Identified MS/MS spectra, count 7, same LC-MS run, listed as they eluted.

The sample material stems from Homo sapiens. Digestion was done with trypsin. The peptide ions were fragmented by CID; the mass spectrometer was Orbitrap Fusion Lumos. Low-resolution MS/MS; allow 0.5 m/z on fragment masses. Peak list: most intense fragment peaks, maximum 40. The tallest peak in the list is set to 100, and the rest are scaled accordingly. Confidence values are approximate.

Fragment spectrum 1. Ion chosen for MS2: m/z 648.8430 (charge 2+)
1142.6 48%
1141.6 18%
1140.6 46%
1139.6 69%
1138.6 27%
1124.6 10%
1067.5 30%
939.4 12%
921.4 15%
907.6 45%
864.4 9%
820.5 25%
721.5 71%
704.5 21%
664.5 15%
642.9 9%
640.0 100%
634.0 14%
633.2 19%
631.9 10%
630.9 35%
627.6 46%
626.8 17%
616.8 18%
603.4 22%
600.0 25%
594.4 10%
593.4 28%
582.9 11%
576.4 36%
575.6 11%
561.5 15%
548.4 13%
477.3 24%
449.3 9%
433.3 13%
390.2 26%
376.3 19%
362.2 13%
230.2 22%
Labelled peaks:
y1: 376.3
y2: 433.3
y3: 593.4
y4: 664.5
y5: 721.5
y6: 820.5
y7: 907.6
b1: 390.2
b2: 477.3
b3: 576.4
b5: 704.5
b6: 864.4
b7: 921.4
a1: 362.2
a2: 449.3
a3: 548.4
p-H2O++: 640.0
y3 isotope: 594.4
What it could be:
- [+229.1629]-C[+57.0215]SVGAC[+57.0215]GK[+229.1629] | 99%

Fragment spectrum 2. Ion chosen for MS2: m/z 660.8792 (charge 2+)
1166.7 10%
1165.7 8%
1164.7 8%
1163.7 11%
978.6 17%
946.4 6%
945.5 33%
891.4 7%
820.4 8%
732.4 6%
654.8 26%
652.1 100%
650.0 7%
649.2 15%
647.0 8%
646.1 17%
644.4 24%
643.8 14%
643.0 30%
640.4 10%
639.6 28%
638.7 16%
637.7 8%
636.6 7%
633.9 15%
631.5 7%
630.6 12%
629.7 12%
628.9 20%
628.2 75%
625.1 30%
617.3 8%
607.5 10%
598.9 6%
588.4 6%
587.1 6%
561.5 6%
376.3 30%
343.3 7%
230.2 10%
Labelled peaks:
y1: 376.3
y5: 820.4
y6: 891.4
y7: 978.6
b1: 343.3
b4: 588.4
b7: 945.5
p-H2O++: 652.1
b7 isotope: 946.4
What it could be:
- [+229.1629]-LSASNQDK[+229.1629] | 99%

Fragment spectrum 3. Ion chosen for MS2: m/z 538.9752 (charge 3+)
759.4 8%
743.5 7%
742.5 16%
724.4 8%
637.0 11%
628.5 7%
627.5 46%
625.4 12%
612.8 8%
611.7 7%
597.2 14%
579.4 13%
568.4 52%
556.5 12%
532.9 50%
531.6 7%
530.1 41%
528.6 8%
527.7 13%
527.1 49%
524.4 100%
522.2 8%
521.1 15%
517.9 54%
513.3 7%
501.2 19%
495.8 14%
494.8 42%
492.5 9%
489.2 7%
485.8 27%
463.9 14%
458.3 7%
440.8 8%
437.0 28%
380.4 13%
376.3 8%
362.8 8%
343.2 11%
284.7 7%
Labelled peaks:
y6: 625.4
y7: 724.4
y7++: 362.8
y11-H2O++: 579.4
y3 or b1: 343.2
y10++ or b8++: 524.4
b3 or y5: 568.4
y12++ or b10++: 637.0
p-H2O+++: 532.9
What it could be:
- [+229.1629]-LPQPPEVGPQPAR | 90%

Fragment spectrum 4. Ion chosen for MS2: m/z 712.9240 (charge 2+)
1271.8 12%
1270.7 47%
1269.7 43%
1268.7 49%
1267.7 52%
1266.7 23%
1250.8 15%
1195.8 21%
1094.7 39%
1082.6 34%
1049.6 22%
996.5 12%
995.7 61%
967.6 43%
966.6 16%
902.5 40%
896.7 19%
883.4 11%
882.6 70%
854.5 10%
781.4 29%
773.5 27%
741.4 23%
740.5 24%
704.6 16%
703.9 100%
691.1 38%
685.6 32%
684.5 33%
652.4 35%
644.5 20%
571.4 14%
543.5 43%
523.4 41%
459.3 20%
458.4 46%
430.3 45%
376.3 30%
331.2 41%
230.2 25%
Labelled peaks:
y1: 376.3
y2: 523.4
y3: 652.4
y4: 781.4
y5: 882.6
y6: 995.7
y7: 1094.7
b1: 331.2
b2: 430.3
b3: 543.5
b4: 644.5
b5: 773.5
b6: 902.5
b7: 1049.6
p-H2O++: 703.9
y5 isotope: 883.4
y6 isotope: 996.5
What it could be:
- [+229.1629]-TVITEEFK[+229.1629] | 99%

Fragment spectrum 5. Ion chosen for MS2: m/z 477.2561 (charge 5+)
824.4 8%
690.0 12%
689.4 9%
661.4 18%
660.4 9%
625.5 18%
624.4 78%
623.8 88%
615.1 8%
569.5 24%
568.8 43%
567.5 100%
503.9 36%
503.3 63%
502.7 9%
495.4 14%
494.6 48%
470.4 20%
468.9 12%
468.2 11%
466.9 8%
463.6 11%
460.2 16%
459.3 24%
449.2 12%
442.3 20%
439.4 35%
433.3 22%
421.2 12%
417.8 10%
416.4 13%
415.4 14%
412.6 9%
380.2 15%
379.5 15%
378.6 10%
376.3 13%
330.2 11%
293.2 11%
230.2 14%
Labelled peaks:
y7++: 439.4
y8++: 503.3
y11++: 690.0
b5++: 421.2
b7++: 567.5
b9++: 689.4
b5-NH3: 824.4
b8-H2O++: 615.1
b8++ or y15+++: 623.8
What it could be:
- [+229.1629]-RQDVLYELMQTEVHHVR | 90%

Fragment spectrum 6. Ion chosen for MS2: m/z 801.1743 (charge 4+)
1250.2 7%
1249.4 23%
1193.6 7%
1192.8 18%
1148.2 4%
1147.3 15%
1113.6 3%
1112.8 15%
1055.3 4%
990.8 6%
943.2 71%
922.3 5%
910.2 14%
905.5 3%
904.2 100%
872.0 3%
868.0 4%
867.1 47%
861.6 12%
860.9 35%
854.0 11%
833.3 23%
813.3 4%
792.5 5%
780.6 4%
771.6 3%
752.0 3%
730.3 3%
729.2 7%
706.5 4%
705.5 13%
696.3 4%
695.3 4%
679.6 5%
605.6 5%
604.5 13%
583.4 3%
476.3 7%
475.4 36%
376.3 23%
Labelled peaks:
y1: 376.3
y2: 475.4
y3: 604.5
y4: 705.5
y11++: 780.6
b15++: 922.3
b16++: 990.8
b17++: 1055.3
b18++: 1112.8
b19++: 1192.8
b20++: 1249.4
b13-H2O++: 813.3
y2 isotope: 476.3
y3 isotope: 605.6
y4 isotope: 706.5
What it could be:
- [+229.1629]-C[+57.0215]TSLLPLEDVVSVVTHEDC[+57.0215]ITEVK[+229.1629] | 90%

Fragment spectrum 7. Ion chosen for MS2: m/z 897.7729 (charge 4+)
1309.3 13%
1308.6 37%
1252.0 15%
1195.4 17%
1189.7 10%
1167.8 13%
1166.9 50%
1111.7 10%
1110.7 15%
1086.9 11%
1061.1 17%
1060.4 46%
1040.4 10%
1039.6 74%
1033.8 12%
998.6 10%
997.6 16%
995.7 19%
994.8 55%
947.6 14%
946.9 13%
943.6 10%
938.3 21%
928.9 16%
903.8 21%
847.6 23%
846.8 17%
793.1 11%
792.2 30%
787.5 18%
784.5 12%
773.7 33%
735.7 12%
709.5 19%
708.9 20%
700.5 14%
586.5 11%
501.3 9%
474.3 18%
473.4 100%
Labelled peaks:
y2: 473.4
y3: 586.5
y4: 700.5
y5: 787.5
y12++: 735.7
y13++: 792.2
b7: 943.6
b9: 1189.7
b12++: 773.7
b14++: 903.8
b15++: 946.9
b17++: 1060.4
b19++: 1166.9
b20++: 1195.4
b21++: 1252.0
b22++: 1308.6
b15-H2O++: 938.3
b16-H2O++: 994.8
a3: 501.3
y18++ or y8: 1086.9
y2 isotope: 474.3
What it could be:
- [+229.1629]-IEGLTAEFVNLEFLSLINVGLISVSNLPK[+229.1629] | 90%